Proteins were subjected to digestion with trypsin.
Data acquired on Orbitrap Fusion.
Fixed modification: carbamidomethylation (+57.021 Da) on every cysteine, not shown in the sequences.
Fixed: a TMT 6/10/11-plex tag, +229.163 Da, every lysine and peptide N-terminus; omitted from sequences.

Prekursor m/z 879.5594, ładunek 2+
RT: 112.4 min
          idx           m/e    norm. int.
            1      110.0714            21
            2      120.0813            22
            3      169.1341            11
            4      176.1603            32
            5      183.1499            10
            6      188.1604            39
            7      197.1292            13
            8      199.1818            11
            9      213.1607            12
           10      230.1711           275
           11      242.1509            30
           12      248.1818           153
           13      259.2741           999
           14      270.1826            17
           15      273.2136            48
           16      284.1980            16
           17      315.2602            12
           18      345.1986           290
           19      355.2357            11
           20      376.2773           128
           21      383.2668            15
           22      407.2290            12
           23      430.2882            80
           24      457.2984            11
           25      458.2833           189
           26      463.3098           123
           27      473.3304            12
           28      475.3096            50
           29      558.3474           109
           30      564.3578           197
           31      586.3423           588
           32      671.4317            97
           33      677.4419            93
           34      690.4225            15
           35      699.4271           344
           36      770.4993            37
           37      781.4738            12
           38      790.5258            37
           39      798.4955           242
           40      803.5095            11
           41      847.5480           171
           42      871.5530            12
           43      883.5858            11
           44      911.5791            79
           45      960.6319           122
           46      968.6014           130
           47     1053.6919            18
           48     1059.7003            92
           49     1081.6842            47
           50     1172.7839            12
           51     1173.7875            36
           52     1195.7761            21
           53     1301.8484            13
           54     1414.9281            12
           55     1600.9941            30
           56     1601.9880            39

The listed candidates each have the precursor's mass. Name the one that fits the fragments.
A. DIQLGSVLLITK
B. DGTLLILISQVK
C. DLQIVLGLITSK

C = DLQIVLGLITSK.

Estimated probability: 99%
Annotation: 376.2773 [y1]; 463.3098 [y2]; 564.3578 [y3]; 677.4419 [y4]; 790.5258 [y5]; 847.5480 [y6]; 960.6319 [y7]; 1059.7003 [y8]; 1172.7839 [y9]; 345.1986 [b1]; 458.2833 [b2]; 586.3423 [b3]; 699.4271 [b4]; 798.4955 [b5]; 911.5791 [b6]; 968.6014 [b7]; 1081.6842 [b8]; 781.4738 [b5-NH3]; 430.2882 [a2]; 558.3474 [a3]; 671.4317 [a4]; 770.4993 [a5]; 883.5858 [a6]; 1053.6919 [a8]; 213.1607 [IV internal]; 242.1509 [LQ internal]; 270.1826 [VLG internal]; 284.1980 [LGL internal]; 355.2357 [LQI internal]; 383.2668 [IVLG internal]; 230.1711 [cleaved tag]